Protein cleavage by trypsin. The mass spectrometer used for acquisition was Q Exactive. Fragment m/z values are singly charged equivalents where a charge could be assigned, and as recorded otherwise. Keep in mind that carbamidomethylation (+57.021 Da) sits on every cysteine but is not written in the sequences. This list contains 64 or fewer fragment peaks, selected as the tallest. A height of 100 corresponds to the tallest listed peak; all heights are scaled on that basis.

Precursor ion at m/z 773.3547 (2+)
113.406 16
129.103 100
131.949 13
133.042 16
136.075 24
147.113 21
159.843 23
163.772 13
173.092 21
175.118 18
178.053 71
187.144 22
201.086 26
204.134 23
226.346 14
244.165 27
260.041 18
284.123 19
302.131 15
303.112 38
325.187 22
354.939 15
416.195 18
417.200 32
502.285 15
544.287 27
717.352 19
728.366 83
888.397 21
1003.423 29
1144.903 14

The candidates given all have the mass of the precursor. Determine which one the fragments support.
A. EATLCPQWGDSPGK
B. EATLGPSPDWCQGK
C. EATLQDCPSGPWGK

C

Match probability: 99%
Ions assigned:
147.113 y1
204.134 y2
544.287 y5
728.366 y7
888.397 y8
1003.423 y9
201.086 b2
302.131 b3
129.103 y1-H2O
284.123 b3-H2O
173.092 a2
133.042 C(cam) immonium